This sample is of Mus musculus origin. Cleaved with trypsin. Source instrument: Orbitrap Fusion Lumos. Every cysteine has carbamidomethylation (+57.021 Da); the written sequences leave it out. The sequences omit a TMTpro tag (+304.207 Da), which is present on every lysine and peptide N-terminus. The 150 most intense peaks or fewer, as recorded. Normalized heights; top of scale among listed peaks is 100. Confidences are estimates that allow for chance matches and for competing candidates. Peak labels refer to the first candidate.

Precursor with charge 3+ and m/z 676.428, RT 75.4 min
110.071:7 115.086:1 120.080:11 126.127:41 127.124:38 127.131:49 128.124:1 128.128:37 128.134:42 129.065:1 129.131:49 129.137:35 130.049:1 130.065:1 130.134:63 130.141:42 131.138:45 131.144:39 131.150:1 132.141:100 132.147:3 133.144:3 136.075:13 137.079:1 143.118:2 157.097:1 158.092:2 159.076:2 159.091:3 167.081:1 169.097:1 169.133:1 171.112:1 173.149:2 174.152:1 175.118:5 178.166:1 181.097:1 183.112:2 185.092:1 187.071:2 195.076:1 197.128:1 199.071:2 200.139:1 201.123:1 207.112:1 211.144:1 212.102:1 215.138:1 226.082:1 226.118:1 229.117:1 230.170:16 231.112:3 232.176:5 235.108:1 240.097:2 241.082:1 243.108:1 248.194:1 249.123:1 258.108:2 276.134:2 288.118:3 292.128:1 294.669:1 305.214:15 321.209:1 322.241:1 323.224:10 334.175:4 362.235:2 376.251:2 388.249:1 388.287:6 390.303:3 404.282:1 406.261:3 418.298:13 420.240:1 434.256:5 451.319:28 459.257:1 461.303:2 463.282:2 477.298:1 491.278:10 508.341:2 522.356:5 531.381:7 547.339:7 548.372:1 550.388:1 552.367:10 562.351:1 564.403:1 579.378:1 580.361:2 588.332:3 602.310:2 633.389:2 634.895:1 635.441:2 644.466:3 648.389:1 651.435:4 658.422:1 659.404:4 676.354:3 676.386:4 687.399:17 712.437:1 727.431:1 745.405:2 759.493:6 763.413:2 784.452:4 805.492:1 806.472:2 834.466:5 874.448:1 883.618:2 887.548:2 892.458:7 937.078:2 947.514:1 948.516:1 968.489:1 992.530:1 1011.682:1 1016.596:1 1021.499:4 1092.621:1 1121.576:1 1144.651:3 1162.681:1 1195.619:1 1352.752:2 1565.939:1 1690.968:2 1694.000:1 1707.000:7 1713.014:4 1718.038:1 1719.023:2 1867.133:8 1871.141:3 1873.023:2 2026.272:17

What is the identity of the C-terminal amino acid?
Lysine (K)

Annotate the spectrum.
126.13 -> reporter, 127.12 -> reporter, 127.13 -> reporter, 128.12 -> reporter, 128.13 -> reporter, 128.13 -> reporter, 129.13 -> reporter, 129.14 -> reporter, 130.13 -> reporter, 130.14 -> reporter, 131.14 -> reporter, 131.14 -> reporter, 131.15 -> reporter, 132.14 -> reporter, 132.15 -> reporter, 133.14 -> reporter, 305.21 -> cleaved tag, 390.30 -> a1, 418.30 -> b1, 451.32 -> y1, 531.38 -> b2, 562.35 -> y4-NH3++, 634.90 -> y5++, 644.47 -> b3, 759.49 -> b4, 805.49 -> y8++, 883.62 -> y2, 887.55 -> b5, 1011.68 -> y3, 1016.60 -> b6, 1144.65 -> b7

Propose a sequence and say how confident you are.
LLLDQEQKK
Match confidence: confident
Not ruled out: none

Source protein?
DnaJ homolog subfamily C member 8 (Dnajc8, Q6NZB0), residues 109 to 117.

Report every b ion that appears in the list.
b1, b2, b3, b4, b5, b6 and b7.

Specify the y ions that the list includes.
y1, y2, y3, y5 and y8.

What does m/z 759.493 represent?
The ion b4 gives the peak at m/z 759.493; it corresponds to the first 4 residues (LLLD), charge 1+.